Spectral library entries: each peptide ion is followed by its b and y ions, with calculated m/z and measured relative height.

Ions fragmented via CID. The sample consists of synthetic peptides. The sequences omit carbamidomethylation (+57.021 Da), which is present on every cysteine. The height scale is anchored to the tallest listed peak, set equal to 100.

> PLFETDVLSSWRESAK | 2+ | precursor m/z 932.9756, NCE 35
950.469 / 100.0 [y8] | 1063.553 / 93.5 [y9] | 1162.621 / 87.9 [y10] | 827.907 / 83.3 [y14++] | 703.330 / 66.8 [b6] |
863.437 / 47.9 [y7] | 915.482 / 45.0 [b8] | 1378.696 / 45.0 [y12] | 1277.648 / 36.1 [y11] | 776.405 / 26.4 [y6] |
802.398 / 24.3 [b7] | 884.449 / 21.0 [y15++] | 1507.739 / 20.6 [y13] | 487.255 / 20.0 [b4] | 1560.769 / 17.2 [b13] |
590.326 / 14.3 [y5] | 1431.727 / 14.1 [b12] | 1718.838 / 13.7 [b15] | 754.373 / 12.4 [y13++] | 1654.807 / 11.7 [y14] |
859.923 / 11.3 [b15++] | 639.328 / 11.1 [y11++] | 824.404 / 8.8 [b14++] | 358.213 / 8.2 [b3] | 1647.801 / 8.0 [b14] |
1002.514 / 7.8 [b9] | 588.303 / 7.2 [b5] | 716.367 / 5.9 [b12++] | 780.888 / 5.9 [b13++] | 581.814 / 5.2 [y10++] |
689.852 / 5.2 [y12++] | 434.225 / 4.2 [y4] | 1275.626 / 2.4 [b11] | 532.280 / 2.3 [y9++] | 305.182 / 1.5 [y3]

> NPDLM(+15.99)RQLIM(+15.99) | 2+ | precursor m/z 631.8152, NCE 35
549.292 / 100.0 [b9++] | 1097.577 / 87.5 [b9] | 574.794 / 73.8 [y9++] | 984.493 / 72.8 [b8] | 492.750 / 67.3 [b8++] |
279.137 / 40.1 [y2] | 936.501 / 29.7 [y7] | 823.416 / 24.2 [y6] | 871.409 / 20.4 [b7] | 676.381 / 19.7 [y5] |
436.208 / 12.1 [b7++] | 440.214 / 10.8 [b4] | 526.267 / 9.4 [y8++] | 392.221 / 8.5 [y3] | 743.350 / 7.9 [b6] |
1051.527 / 7.2 [y8] | 587.249 / 6.7 [b5] | 520.280 / 5.3 [y4] | 468.754 / 5.1 [y7++] | 212.103 / 4.3 [b2] |
327.130 / 3.6 [b3] | 412.212 / 2.5 [y6++] | 372.179 / 1.0 [b6++] | 1148.580 / 0.2 [y9]

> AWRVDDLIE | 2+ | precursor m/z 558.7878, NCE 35
969.515 / 100.0 [b8] | 485.261 / 81.3 [b8++] | 856.431 / 47.5 [b7] | 261.145 / 12.4 [y2] | 428.719 / 7.9 [b7++] |
414.225 / 5.3 [b3] | 628.320 / 4.7 [b5] | 703.351 / 4.3 [y6] | 743.347 / 4.0 [b6] | 513.293 / 2.5 [b4] |
859.452 / 2.0 [y7] | 489.255 / 1.6 [y4] | 374.229 / 1.6 [y3] | 258.124 / 1.4 [b2] | 604.282 / 0.6 [y5] |
523.269 / 0.6 [y8++] | 372.177 / 0.2 [b6++] | 430.230 / 0.1 [y7++] | 1045.531 / 0.1 [y8] | 257.150 / 0.1 [b4++]

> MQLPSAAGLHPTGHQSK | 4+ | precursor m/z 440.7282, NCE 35
500.935 / 100.0 [y15+++] | 463.241 / 81.5 [y14+++] | 566.797 / 40.6 [y11++] | 378.200 / 39.7 [y11+++] | 531.278 / 37.7 [y10++] |
260.106 / 21.7 [b2] | 373.190 / 16.0 [b3] | 602.315 / 15.6 [y12++] | 602.811 / 15.6 [b12++] | 628.312 / 13.6 [b6] |
401.879 / 11.9 [y12+++] | 430.890 / 10.4 [y13+++] | 645.831 / 10.1 [y13++] | 694.357 / 9.2 [y14++] | 502.767 / 6.4 [y9++] |
543.622 / 5.7 [y16+++] | 557.275 / 5.4 [b5] | 377.696 / 4.8 [y7++] | 354.521 / 3.8 [y10+++] | 556.284 / 3.5 [y5] |
754.384 / 2.9 [y7] | 446.225 / 1.9 [y8++] | 552.287 / 1.9 [b11++] | 538.600 / 1.8 [b16+++] | 470.243 / 1.8 [b4] |
297.819 / 1.7 [y8+++] | 503.761 / 1.7 [b10++] | 362.203 / 1.4 [y3] | 499.262 / 1.3 [y4] | 335.514 / 1.2 [y9+++] |
466.903 / 0.8 [b14+++] | 756.371 / 0.7 [b8] | 234.145 / 0.6 [y2] | 250.135 / 0.6 [y4++] | 631.322 / 0.6 [b13++] |
329.169 / 0.6 [y6++] | 699.349 / 0.6 [b7] | 278.646 / 0.6 [y5++] | 147.113 / 0.6 [y1] | 252.133 / 0.5 [y7+++] |
167.092 / 0.4 [y4+++] | 186.099 / 0.3 [y5+++] | 657.331 / 0.3 [y6] | 891.443 / 0.2 [y8] | 1004.527 / 0.1 [y9] |
807.396 / 0.1 [b16++] | 1061.549 / 0.1 [y10]

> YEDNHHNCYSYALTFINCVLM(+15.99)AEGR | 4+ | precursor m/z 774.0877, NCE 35
692.340 / 100.0 [y6] | 958.389 / 82.1 [b15++] | 1014.931 / 61.7 [b16++] | 884.855 / 54.3 [b14++] | 742.270 / 51.4 [b11++] |
579.255 / 49.2 [y5] | 1201.502 / 44.8 [b19++] | 911.723 / 39.3 [b22+++] | 1065.482 / 38.6 [y9] | 834.331 / 36.7 [b13++] |
888.044 / 35.0 [b21+++] | 432.220 / 33.4 [y4] | 791.408 / 32.3 [y7] | 951.439 / 26.0 [y8] | 839.032 / 24.5 [b20+++] |
676.956 / 22.3 [b16+++] | 533.244 / 22.0 [y9++] | 589.786 / 17.5 [y10++] | 590.239 / 17.5 [b14+++] | 232.140 / 16.4 [y2] |
1071.952 / 15.1 [b17++] | 476.223 / 14.3 [y8++] | 361.183 / 13.7 [y3] | 801.337 / 13.5 [b19+++] | 660.739 / 13.1 [b10++] |
346.673 / 13.0 [y6++] | 1151.968 / 12.9 [b18++] | 663.321 / 9.3 [y11++] | 659.242 / 8.9 [b5] | 1258.044 / 8.1 [b20++] |
617.223 / 7.7 [b9++] | 1178.566 / 7.7 [y10] | 1012.484 / 7.3 [y17++] | 556.556 / 6.8 [b13+++] | 1070.375 / 6.4 [b8] |
934.412 / 6.2 [y23+++] | 910.344 / 6.1 [b7] | 977.427 / 5.7 [y24+++] | 887.437 / 5.5 [y15++] | 408.140 / 4.8 [b3] |
858.056 / 4.2 [y21+++] | 796.301 / 3.9 [b6] | 522.183 / 3.6 [b4] | 777.789 / 3.1 [b12++] | 1367.080 / 3.1 [b22++] |
396.208 / 3.1 [y7++] | 1092.500 / 3.0 [y18++] | 1233.438 / 2.9 [b9] | 455.676 / 2.8 [b7++] | 1149.521 / 2.5 [y19++] |
357.463 / 2.5 [b8+++] | 495.183 / 2.1 [b11+++] | 330.125 / 2.0 [b5++] | 1331.562 / 1.7 [b21++] | 1401.115 / 1.7 [y23++] |
290.131 / 1.6 [y5++] | 1286.580 / 1.5 [y21++] | 304.119 / 1.4 [b7+++] | 1325.634 / 1.2 [y11] | 812.370 / 1.2 [y20+++] |
1320.470 / 1.1 [b10] | 293.113 / 1.0 [b2] | 1218.051 / 1.0 [y20++] | 1343.602 / 0.7 [y22++] | 768.314 / 0.7 [b18+++] |
440.828 / 0.6 [b10+++] | 266.105 / 0.4 [b6+++] | 1431.601 / 0.4 [b23++] | 1539.766 / 0.3 [y13] | 1483.533 / 0.3 [b11]

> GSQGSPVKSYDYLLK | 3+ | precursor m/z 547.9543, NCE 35
685.372 / 100.0 [y12++] | 749.401 / 46.5 [y13++] | 536.344 / 34.6 [y4] | 613.294 / 15.1 [b7] | 613.345 / 15.1 [y10++] |
741.389 / 9.2 [b8] | 656.861 / 8.2 [y11++] | 651.371 / 8.0 [y5] | 515.284 / 7.2 [y8++] | 901.467 / 5.8 [y7] |
814.435 / 4.4 [y6] | 417.173 / 3.5 [b5] | 496.246 / 3.3 [b10++] | 748.375 / 3.0 [b14++] | 691.833 / 2.9 [b13++] |
414.714 / 2.6 [b9++] | 373.281 / 2.6 [y3] | 451.237 / 2.5 [y7++] | 330.141 / 2.2 [b4] | 273.119 / 2.0 [b3] |
371.198 / 2.0 [b8++] | 792.917 / 1.7 [y14++] | 514.226 / 1.7 [b6] | 260.197 / 1.5 [y2] | 828.421 / 1.2 [b9] |
564.819 / 0.8 [y9++] | 187.144 / 0.5 [y3++] | 326.189 / 0.5 [y5++] | 1029.562 / 0.1 [y8] | 1225.683 / 0.1 [y10] |
1128.630 / 0.1 [y9] | 1369.736 / 0.1 [y12] | 1382.659 / 0.1 [b13]

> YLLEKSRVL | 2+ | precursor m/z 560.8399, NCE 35
422.766 / 100.0 [y7++] | 844.525 / 64.2 [y7] | 602.398 / 60.0 [y5] | 731.441 / 57.1 [y6] | 474.303 / 51.6 [y4] |
277.155 / 45.8 [b2] | 445.758 / 40.3 [b7++] | 495.293 / 40.3 [b8++] | 479.308 / 32.6 [y8++] | 519.281 / 11.1 [b4] |
390.239 / 10.7 [b3] | 387.271 / 10.6 [y3] | 890.509 / 4.8 [b7] | 366.224 / 4.3 [y6++] | 301.703 / 3.9 [y5++] |
734.408 / 3.8 [b6] | 647.376 / 2.2 [b5] | 231.170 / 1.7 [y2] | 957.609 / 1.4 [y8] | 989.578 / 1.0 [b8] |
237.655 / 0.1 [y4++]

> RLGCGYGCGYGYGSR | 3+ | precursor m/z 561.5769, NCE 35
539.257 / 100.0 [y5] | 572.737 / 51.2 [b10++] | 759.342 / 35.7 [y7] | 682.779 / 33.5 [b12++] | 462.694 / 31.7 [b8++] |
482.236 / 31.4 [y4] | 319.172 / 26.9 [y3] | 601.247 / 23.3 [b11++] | 491.205 / 20.2 [b9++] | 702.321 / 19.6 [y6] |
707.269 / 18.7 [y13++] | 707.329 / 18.7 [b6] | 488.701 / 15.5 [y9++] | 460.190 / 13.9 [y8++] | 351.664 / 10.3 [y6++] |
544.266 / 10.1 [b5] | 764.351 / 8.3 [b7] | 924.381 / 8.3 [b8] | 380.175 / 8.0 [y7++] | 976.394 / 7.3 [y9] |
981.403 / 7.1 [b9] | 711.290 / 5.9 [b13++] | 382.679 / 5.0 [b7++] | 487.245 / 4.5 [b4] | 354.168 / 4.4 [b6++] |
754.806 / 4.1 [b14++] | 919.373 / 3.9 [y8] | 598.743 / 3.2 [y11++] | 262.151 / 3.1 [y2] | 270.132 / 2.5 [y5++] |
270.192 / 2.5 [b2] | 241.622 / 2.2 [y4++] | 175.119 / 1.7 [y1] | 1144.466 / 1.3 [b10] | 570.232 / 1.3 [y10++] |
1201.488 / 0.9 [b11] | 327.214 / 0.8 [b3] | 244.126 / 0.4 [b4++] | 160.090 / 0.1 [y3++] | 164.111 / 0.1 [b3++]

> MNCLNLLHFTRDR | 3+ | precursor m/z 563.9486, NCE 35
722.878 / 100.0 [y11++] | 779.899 / 70.3 [y12++] | 642.862 / 33.5 [y10++] | 586.320 / 24.4 [y9++] | 758.363 / 11.0 [b12++] |
416.215 / 7.2 [y6++] | 472.757 / 7.1 [y7++] | 246.091 / 6.4 [b2] | 547.295 / 5.4 [y4] | 529.299 / 5.4 [y8++] |
406.121 / 5.2 [b3] | 519.205 / 3.1 [b4] | 347.685 / 2.5 [y5++] | 175.119 / 2.5 [y1] | 746.332 / 1.3 [b6] |
694.363 / 1.3 [y5] | 633.248 / 0.8 [b5] | 700.850 / 0.6 [b11++] | 274.151 / 0.6 [y4++] | 996.475 / 0.5 [b8] |
831.422 / 0.3 [y6] | 446.247 / 0.3 [y3] | 572.276 / 0.2 [b9++] | 944.506 / 0.2 [y7] | 223.627 / 0.2 [y3++] |
859.416 / 0.2 [b7] | 290.146 / 0.1 [y2] | 1143.544 / 0.1 [b9]

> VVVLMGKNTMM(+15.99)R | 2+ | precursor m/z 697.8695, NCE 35
853.402 / 100.0 [y7] | 598.801 / 89.6 [y10++] | 599.359 / 89.6 [b6] | 668.285 / 60.4 [y5] | 984.442 / 58.1 [y8] |
549.267 / 42.7 [y9++] | 298.213 / 28.8 [b3] | 1097.526 / 21.4 [y9] | 796.380 / 19.1 [y6] | 411.297 / 17.9 [b4] |
542.337 / 17.8 [b5] | 648.335 / 17.4 [y11++] | 492.725 / 16.4 [y8++] | 554.242 / 14.6 [y4] | 1196.595 / 12.2 [y10] |
453.195 / 7.6 [y3] | 322.154 / 6.5 [y2] | 199.144 / 5.6 [b2] | 427.205 / 5.6 [y7++] | 537.296 / 5.5 [b10++] |
841.496 / 5.3 [b8] | 727.453 / 5.2 [b7] | 942.544 / 5.0 [b9] | 421.252 / 4.4 [b8++] | 610.814 / 4.1 [b11++] |
1220.620 / 4.0 [b11] | 1073.585 / 3.7 [b10] | 398.694 / 3.6 [y6++] | 364.230 / 1.0 [b7++] | 1295.663 / 0.2 [y11]

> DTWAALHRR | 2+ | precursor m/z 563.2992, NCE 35
505.786 / 100.0 [y8++] | 545.235 / 9.7 [b5] | 951.480 / 8.1 [b8] | 175.119 / 5.9 [y1] | 455.262 / 4.2 [y7++] |
468.279 / 2.9 [y3] | 476.243 / 2.1 [b8++] | 474.198 / 2.0 [b4] | 362.222 / 1.9 [y6++] | 403.161 / 1.9 [b3] |
795.378 / 1.4 [b7] | 909.517 / 1.3 [y7] | 652.400 / 1.2 [y5] | 581.363 / 1.1 [y4] | 326.704 / 1.1 [y5++] |
658.320 / 1.0 [b6] | 723.437 / 1.0 [y6] | 331.220 / 0.9 [y2] | 398.193 / 0.5 [b7++] | 217.082 / 0.4 [b2] |
291.185 / 0.3 [y4++] | 1010.564 / 0.1 [y8]

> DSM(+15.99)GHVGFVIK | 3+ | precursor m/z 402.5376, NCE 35
502.273 / 100.0 [y9++] | 544.182 / 88.6 [b5] | 428.756 / 84.7 [y8++] | 545.789 / 37.0 [y10++] | 203.066 / 15.9 [b2] |
563.355 / 14.7 [y5] | 359.265 / 11.4 [y3] | 331.715 / 11.4 [y6++] | 350.102 / 8.6 [b3] | 272.595 / 8.3 [b5++] |
147.113 / 7.8 [y1] | 662.424 / 7.5 [y6] | 322.129 / 3.9 [b6++] | 506.334 / 3.5 [y4] | 473.708 / 2.7 [b9++] |
253.670 / 2.5 [y4++] | 530.250 / 2.1 [b10++] | 946.409 / 1.9 [b9] | 424.174 / 1.9 [b8++] | 180.136 / 1.7 [y3++] |
407.123 / 1.1 [b4] | 700.272 / 0.7 [b7] | 643.250 / 0.7 [b6] | 847.340 / 0.4 [b8]